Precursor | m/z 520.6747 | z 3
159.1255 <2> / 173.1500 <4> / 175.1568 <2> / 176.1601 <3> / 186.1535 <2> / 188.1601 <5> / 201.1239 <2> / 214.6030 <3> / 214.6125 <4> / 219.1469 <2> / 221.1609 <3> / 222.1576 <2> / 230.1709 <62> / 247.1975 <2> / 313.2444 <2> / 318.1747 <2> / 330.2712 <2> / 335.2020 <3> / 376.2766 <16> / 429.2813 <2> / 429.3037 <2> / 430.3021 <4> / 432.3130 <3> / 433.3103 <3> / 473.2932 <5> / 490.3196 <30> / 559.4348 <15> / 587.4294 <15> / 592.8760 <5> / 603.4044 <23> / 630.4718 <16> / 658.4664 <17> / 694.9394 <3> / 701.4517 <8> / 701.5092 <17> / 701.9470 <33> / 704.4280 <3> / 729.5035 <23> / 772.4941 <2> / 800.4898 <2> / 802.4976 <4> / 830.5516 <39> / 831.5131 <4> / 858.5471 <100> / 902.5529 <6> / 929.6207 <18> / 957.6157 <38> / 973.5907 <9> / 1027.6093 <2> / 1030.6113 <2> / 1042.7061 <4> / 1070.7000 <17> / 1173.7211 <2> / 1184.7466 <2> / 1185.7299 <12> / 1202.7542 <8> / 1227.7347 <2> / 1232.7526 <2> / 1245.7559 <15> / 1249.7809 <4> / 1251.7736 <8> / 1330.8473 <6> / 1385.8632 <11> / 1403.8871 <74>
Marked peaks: 376.2766 -> y1 +K(tmt), 490.3196 -> y2 +N, 603.4044 -> y3 +L, 831.5131 -> y5 +EV, 902.5529 -> y6 +A, 973.5907 -> y7 +A, 587.4294 -> b1 +(tmt)-K(tmt), 658.4664 -> b2 +A, 729.5035 -> b3 +A, 858.5471 -> b4 +E, 957.6157 -> b5 +V, 1070.7000 -> b6 +L, 1184.7466 -> b7 +N, 592.8760 -> b7 2+, 473.2932 -> y2-NH3, 559.4348 -> a1, 630.4718 -> a2, 701.5092 -> a3, 830.5516 -> a4, 929.6207 -> a5, 1042.7061 -> a6, 230.1709 -> whole tag
Call: (tmt)-K(tmt)AAEVLNK(tmt)
Confidence: 0.99
Not ruled out: n/a
PTMs: a TMT 6/10/11-plex tag on the N-terminus, a TMT 6/10/11-plex tag on K1 and a TMT 6/10/11-plex tag on K8
Elemental formula: C62[13C]12H129N14[15N]3O18
Precursor error: +0.5 ppm
Backbone bonds with an ion: 7 of 7
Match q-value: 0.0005
Residues the ladder does not order: none

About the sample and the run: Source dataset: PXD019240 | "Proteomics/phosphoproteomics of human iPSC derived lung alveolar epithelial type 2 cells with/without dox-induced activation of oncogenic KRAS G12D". Source species: Homo sapiens. Sample conditions: strain: iPSC line with NKX2-1 GFP and SFTPC tdTomato reporters; material: iPSC-derived alveolar epithelial type 2 cells; genotype: doxycycline-inducible KRAS G12D in AAVS1; extract: whole proteome; tmt mix: doxycycline vs vehicle. Enzyme: trypsin. Note that the instrument was Q Exactive HF-X. These are deconvoluted peaks, so an ion of higher charge, the precursor included, can appear at its 1+ m/z.